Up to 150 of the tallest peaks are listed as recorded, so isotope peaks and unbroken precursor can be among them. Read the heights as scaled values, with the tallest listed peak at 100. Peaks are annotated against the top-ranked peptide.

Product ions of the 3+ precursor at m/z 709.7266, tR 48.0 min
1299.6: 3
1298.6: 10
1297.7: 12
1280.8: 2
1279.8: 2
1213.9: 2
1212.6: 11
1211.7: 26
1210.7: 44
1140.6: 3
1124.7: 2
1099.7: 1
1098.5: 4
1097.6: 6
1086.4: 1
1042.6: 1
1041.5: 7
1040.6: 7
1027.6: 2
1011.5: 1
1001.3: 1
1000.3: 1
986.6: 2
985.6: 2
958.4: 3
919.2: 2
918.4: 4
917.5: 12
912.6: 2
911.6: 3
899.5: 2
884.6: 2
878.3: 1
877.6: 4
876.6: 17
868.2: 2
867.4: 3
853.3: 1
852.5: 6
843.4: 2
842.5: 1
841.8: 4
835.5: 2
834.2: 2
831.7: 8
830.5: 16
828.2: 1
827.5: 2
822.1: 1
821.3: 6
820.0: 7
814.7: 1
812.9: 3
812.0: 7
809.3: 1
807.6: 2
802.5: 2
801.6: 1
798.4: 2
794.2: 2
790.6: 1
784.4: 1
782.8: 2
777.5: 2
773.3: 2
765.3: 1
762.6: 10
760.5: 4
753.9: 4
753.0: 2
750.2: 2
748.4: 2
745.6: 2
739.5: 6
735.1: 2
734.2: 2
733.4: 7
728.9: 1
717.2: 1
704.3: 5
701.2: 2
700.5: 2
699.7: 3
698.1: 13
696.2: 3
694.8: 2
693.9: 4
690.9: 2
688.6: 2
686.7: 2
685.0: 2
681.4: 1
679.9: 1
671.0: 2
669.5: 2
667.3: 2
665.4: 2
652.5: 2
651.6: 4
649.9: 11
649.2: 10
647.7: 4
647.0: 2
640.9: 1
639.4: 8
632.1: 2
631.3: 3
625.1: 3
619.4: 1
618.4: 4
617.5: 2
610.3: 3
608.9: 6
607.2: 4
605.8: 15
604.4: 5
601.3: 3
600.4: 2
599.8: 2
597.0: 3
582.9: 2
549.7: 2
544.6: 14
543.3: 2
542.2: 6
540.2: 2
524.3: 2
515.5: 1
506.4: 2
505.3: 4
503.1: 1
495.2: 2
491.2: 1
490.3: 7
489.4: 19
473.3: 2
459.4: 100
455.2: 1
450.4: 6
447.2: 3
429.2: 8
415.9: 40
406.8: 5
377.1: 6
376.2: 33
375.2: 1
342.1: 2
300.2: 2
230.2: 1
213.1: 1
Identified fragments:
376.2 → y1
489.4 → y2
618.4 → y3
733.4 → y4
830.5 → y5
415.9 → y5²⁺
917.5 → y6
459.4 → y6²⁺
544.6 → y8²⁺
608.9 → y9²⁺
911.6 → b8
1040.6 → b9
1097.6 → b10
1210.7 → b11
605.8 → b11²⁺
1297.7 → b12
649.2 → b12²⁺
698.1 → b13²⁺
876.6 → b16²⁺
377.1 → y1 13C
490.3 → y2 13C
619.4 → y3 13C
912.6 → b8 13C
918.4 → y6 13C
1098.5 → b10 13C
1211.7 → b11 13C
1298.6 → b12 13C
What it could be:
- LVVLDEELEGISPDELK[+229.1629] (almost certain)
PTMs: a TMT 6/10/11-plex tag on K17
Monoisotopic mass: 2126.1561 Da
Cleavages seen: 9 of 16
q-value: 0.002
Protein match: Glia maturation factor beta (GMFB, P60983)
Location: 42-58
Residues whose order the peaks leave open: L1-L8

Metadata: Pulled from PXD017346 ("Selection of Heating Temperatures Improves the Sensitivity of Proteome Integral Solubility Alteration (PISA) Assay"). Sample from Homo sapiens. Sample conditions: material: cell line lysate. For digestion, trypsin was used. MS/MS on Orbitrap Fusion, fragmentation by CID. MS2 resolution: low (0.5 m/z tolerance).